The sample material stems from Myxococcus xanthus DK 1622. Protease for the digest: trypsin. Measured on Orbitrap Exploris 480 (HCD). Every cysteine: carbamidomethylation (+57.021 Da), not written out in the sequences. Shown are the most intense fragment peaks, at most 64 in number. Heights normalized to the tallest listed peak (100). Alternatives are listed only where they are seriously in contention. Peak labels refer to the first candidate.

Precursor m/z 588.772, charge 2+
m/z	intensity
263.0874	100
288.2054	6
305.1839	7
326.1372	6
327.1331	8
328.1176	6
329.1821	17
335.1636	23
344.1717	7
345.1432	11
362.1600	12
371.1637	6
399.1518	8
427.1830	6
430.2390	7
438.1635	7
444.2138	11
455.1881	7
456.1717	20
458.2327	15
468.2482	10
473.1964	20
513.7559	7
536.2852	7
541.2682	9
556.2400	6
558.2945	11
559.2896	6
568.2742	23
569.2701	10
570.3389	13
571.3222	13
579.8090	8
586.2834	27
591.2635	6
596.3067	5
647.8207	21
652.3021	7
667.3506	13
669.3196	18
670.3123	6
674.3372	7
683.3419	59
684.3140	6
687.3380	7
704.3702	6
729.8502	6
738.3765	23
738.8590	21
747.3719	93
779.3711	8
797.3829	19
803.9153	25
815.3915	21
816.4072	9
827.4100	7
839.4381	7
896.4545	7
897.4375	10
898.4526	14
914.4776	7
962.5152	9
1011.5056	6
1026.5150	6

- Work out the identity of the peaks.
  263.0874 y2
362.1600 y3
591.2635 y5
345.1432 b3
473.1964 b5
586.2834 b6
687.3380 b7
815.3915 b8
327.1331 b3-H2O
328.1176 b3-NH3
399.1518 b4-NH3
455.1881 b5-H2O
456.1717 b5-NH3
568.2742 b6-H2O
669.3196 b7-H2O
670.3123 b7-NH3
797.3829 b8-H2O
896.4545 b9-H2O
897.4375 b9-NH3
329.1821 int. TQV

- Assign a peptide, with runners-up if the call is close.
  QTDAGITQVDE (prob. 99%)

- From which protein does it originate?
  Ribosome-recycling factor (frr, Q1D1I2), residues 163 to 173.

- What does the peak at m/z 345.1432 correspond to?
  The peak at m/z 345.1432 comes from b3, that is, the first 3 residues (QTD), charge 1+.